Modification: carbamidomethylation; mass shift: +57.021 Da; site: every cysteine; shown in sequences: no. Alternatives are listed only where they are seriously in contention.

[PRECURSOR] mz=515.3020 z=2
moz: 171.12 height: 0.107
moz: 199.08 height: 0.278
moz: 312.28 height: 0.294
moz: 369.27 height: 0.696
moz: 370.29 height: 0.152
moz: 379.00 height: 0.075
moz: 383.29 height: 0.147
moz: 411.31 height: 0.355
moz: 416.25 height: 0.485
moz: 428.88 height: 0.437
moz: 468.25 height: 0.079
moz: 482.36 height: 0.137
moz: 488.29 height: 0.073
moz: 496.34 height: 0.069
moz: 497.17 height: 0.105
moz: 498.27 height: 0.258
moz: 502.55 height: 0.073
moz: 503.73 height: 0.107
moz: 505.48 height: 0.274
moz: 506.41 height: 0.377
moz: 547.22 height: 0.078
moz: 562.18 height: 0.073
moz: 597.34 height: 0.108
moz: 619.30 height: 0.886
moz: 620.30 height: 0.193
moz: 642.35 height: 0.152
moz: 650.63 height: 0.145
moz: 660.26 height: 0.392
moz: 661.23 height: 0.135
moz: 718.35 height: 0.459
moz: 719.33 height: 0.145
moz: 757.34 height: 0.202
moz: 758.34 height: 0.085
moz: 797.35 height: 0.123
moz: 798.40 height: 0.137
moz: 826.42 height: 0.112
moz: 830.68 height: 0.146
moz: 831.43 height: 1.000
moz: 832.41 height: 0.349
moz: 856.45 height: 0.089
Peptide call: VVLVGDSGVGK
ID confidence: 0.99
Error: +2.8 ppm
Explained intensity: 57%
Cleavages seen: 5 of 10
Protein match: Ras-related protein Rab-25 (A0A8W8P098)
Location: 13-23
Organism: Magallana gigas
Precursor neutral mass: 1028.589 Da
Order taken from the database: D6-V9, G10-K11
What each peak is:
moz: 171.12 height: 0.107 ion: a2
moz: 199.08 height: 0.278 ion: b2
moz: 312.28 height: 0.294 ion: b3
moz: 369.27 height: 0.696 ion: unknown
moz: 370.29 height: 0.152 ion: unknown
moz: 379.00 height: 0.075 ion: unknown
moz: 383.29 height: 0.147 ion: a4
moz: 411.31 height: 0.355 ion: b4
moz: 416.25 height: 0.485 ion: y9++
moz: 428.88 height: 0.437 ion: unknown
moz: 468.25 height: 0.079 ion: b5
moz: 482.36 height: 0.137 ion: unknown
moz: 488.29 height: 0.073 ion: unknown
moz: 496.34 height: 0.069 ion: unknown
moz: 497.17 height: 0.105 ion: unknown
moz: 498.27 height: 0.258 ion: unknown
moz: 502.55 height: 0.073 ion: unknown
moz: 503.73 height: 0.107 ion: unknown
moz: 505.48 height: 0.274 ion: unknown
moz: 506.41 height: 0.377 ion: parent-H2O++
moz: 547.22 height: 0.078 ion: unknown
moz: 562.18 height: 0.073 ion: y6
moz: 597.34 height: 0.108 ion: unknown
moz: 619.30 height: 0.886 ion: y7
moz: 620.30 height: 0.193 ion: y7 iso1
moz: 642.35 height: 0.152 ion: a7
moz: 650.63 height: 0.145 ion: unknown
moz: 660.26 height: 0.392 ion: unknown
moz: 661.23 height: 0.135 ion: unknown
moz: 718.35 height: 0.459 ion: y8
moz: 719.33 height: 0.145 ion: y8 iso1
moz: 757.34 height: 0.202 ion: unknown
moz: 758.34 height: 0.085 ion: unknown
moz: 797.35 height: 0.123 ion: unknown
moz: 798.40 height: 0.137 ion: unknown
moz: 826.42 height: 0.112 ion: b9
moz: 830.68 height: 0.146 ion: unknown
moz: 831.43 height: 1.000 ion: y9
moz: 832.41 height: 0.349 ion: y9 iso1
moz: 856.45 height: 0.089 ion: unknown

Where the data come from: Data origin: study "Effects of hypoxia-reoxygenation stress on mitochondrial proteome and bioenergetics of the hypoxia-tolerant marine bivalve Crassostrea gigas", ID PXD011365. This sample is of Magallana gigas origin. Sample details: material: gill mitochondria; extract: phosphoprotein-enriched mitochondrial proteins. Enzyme: trypsin. The fragment scans are low resolution (about ±0.5 m/z).